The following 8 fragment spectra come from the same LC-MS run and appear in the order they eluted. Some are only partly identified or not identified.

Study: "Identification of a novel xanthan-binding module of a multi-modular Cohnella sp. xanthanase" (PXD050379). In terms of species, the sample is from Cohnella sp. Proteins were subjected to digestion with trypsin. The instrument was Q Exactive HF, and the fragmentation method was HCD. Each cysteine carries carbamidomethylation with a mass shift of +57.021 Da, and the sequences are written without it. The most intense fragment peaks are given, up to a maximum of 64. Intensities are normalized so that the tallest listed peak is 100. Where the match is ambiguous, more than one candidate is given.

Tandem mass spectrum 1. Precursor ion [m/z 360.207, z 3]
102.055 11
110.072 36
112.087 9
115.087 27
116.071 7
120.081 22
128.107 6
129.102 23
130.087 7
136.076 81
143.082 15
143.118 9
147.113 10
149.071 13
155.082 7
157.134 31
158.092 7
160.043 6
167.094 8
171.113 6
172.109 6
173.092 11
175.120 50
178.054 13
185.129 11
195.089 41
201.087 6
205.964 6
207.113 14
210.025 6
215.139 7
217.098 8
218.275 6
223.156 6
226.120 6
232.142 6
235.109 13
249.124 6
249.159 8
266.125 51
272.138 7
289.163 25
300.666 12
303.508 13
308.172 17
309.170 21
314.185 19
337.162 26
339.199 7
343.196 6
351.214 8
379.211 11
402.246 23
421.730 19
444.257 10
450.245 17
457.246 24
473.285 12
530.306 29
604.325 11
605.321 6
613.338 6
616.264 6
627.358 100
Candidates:
  AAGHIPGAINR isolated at M+2 (0.99)
Intensity explained: 50%; Precursor neutral mass: 1077.599 Da (M+2 peak)
Peaks accounted for:
627.358: y6+
266.125: AGH internal
175.120: y1+
110.072: immonium H
530.306: y5+
115.087: a2+
337.162: b4+
289.163: y2+
402.246: y3+
309.170: a4+
314.185: y6++
308.172: GHI internal
450.245: b5+
143.082: b2+
473.285: y4+
379.211: AGHI internal
604.325: b7+
112.087: immonium R-NH3
272.138: y2-NH3+
158.092: y1-NH3+
226.120: PGA internal
172.109: a3+

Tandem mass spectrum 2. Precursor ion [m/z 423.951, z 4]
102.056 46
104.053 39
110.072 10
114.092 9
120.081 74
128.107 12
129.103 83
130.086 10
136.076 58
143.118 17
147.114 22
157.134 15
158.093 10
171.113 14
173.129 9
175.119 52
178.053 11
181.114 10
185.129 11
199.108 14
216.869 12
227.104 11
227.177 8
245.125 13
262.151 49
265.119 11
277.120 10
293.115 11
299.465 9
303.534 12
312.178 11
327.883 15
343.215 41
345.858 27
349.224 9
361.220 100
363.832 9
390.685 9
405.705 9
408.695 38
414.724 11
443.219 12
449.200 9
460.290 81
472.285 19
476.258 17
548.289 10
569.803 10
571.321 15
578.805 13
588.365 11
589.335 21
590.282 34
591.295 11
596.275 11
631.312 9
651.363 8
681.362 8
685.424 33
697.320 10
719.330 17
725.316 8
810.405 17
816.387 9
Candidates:
  MKELEMNPEFMHR isolated at M+1 (0.98)
Intensity explained: 27%; Precursor neutral mass: 1691.775 Da (M+1 peak)
Peaks accounted for:
120.081: immonium F
175.119: y1+
102.056: immonium E
104.053: immonium M
408.695: y6++
590.282: y4+
719.330: y5+
443.219: y3+
312.178: y2+
110.072: immonium H
158.093: y1-NH3+
816.387: y6+
631.312: b5+

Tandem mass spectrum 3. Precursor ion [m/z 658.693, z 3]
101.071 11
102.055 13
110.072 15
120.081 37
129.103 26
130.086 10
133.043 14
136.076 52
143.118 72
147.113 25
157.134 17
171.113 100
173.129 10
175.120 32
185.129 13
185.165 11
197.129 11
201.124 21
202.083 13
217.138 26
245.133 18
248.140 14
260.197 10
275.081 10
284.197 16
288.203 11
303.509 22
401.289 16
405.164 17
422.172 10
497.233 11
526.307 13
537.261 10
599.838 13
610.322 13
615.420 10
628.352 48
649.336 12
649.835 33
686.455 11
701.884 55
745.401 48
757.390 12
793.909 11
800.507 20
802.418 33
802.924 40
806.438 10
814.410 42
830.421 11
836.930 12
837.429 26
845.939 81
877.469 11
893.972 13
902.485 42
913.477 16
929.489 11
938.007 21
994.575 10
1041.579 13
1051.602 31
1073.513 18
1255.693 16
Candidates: unknown
Precursor neutral mass: 1973.057 Da

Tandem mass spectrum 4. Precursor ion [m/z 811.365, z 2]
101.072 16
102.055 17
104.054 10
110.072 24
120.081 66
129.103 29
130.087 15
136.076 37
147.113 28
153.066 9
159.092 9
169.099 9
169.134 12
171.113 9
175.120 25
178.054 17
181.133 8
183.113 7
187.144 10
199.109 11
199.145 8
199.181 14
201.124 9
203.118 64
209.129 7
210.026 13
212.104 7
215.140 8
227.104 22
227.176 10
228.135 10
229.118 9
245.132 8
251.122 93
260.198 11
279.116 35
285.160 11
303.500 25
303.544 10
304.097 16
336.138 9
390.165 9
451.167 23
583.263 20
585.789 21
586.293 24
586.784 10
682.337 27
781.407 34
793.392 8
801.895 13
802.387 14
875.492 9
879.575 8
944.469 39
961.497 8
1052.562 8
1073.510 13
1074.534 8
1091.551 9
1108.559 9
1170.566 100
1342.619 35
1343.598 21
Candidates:
  FMGDPEYVVNYMR isolated at M+1 (0.99)
Intensity explained: 56%; Precursor neutral mass: 1620.715 Da (M+1 peak)
Peaks accounted for:
1170.566: y9+
251.122: a2+
120.081: immonium F
944.469: y7+
136.076: immonium Y
1342.619: y11+
279.116: b2+
781.407: y6+
682.337: y5+
175.120: y1+
586.293: y9++ M+1
451.167: b4+
227.104: PE internal
585.789: y9++
583.263: y4+
102.055: immonium E
304.097: MGD internal
1073.510: y8+
199.109: PE-CO internal
104.054: immonium M
336.138: b3+
390.165: PEY internal
199.145: VV internal

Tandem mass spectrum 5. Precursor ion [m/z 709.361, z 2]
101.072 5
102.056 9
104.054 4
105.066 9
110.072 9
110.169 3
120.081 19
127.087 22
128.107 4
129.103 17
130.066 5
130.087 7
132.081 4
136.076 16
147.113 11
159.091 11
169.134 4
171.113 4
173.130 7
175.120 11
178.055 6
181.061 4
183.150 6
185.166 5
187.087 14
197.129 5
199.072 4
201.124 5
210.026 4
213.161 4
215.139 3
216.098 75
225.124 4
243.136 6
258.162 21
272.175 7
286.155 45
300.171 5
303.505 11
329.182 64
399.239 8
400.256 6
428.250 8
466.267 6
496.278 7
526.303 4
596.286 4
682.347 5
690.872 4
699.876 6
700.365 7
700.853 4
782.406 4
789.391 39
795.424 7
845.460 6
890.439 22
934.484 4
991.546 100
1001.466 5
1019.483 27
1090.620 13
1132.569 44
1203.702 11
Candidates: not identified
Precursor neutral mass: 1416.707 Da

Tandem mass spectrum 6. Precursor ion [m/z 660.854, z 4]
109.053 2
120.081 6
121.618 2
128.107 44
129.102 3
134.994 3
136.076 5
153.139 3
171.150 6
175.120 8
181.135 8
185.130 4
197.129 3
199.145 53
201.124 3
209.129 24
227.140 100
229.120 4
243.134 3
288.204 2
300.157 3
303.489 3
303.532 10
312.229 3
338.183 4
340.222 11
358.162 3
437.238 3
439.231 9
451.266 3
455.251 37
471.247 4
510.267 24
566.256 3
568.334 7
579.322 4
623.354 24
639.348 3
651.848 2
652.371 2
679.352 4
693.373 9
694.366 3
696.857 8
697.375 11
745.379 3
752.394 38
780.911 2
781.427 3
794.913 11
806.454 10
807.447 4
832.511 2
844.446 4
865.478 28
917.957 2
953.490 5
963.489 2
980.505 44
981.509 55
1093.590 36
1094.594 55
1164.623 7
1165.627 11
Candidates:
  [Acetyl]-ASVHELLDKLEDPVVM[Oxidation]LNQYIR (0.65)
Precursor neutral mass: 2639.387 Da
Peaks accounted for:
981.509: y16++
1093.590: y18-H2O++
794.913: b14++
806.454: y6+
693.373: y5+
175.120: y1+
696.857: b12++
953.490: y7+
136.076: immonium Y
844.446: b15++
579.322: y4+
471.247: ELLD internal
679.352: b6+
451.266: y3+
639.348: b11++
745.379: b13++
300.157: b3+
566.256: b5+
358.162: LED internal
917.957: b16++
288.204: y2+

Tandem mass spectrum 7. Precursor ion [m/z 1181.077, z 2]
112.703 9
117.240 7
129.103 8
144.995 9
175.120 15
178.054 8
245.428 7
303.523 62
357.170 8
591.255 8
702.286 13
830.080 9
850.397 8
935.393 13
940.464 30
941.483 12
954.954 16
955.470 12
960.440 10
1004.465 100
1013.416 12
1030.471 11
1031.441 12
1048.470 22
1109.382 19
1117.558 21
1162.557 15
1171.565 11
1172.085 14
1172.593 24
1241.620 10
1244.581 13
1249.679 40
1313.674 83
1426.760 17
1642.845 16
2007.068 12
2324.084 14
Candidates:
  AGGTW[Trp->Kynurenin]NQTDLPVLPGFYM[Oxidation]AFR (0.35)
Precursor neutral mass: 2360.139 Da
Peaks accounted for:
1004.465: y8+
1313.674: y11+
1249.679: y11-CH4SO+
1172.593: prec-H2O++ M+1
1048.470: b10+
1117.558: y9+
1426.760: y12+
1642.845: y14+
175.120: y1+
1172.085: prec-H2O++
935.393: b9+
1244.581: b12+
702.286: b7-NH3+
1031.441: b10-NH3+
1030.471: b10-H2O+
850.397: y6+
591.255: b6+

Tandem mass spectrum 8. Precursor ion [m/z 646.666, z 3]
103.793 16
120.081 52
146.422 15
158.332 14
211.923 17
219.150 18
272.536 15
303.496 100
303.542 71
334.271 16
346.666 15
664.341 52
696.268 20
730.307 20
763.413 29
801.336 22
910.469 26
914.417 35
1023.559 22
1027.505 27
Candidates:
  DEEGRDVLLFVDNIFR isolated at M+1 (0.90)
Intensity explained: 44%; Precursor neutral mass: 1936.976 Da (M+1 peak)
Peaks accounted for:
664.341: y5+
120.081: immonium F
914.417: b8+
763.413: y6+
1027.505: b9+
910.469: y7+
1023.559: y8+
801.336: b7+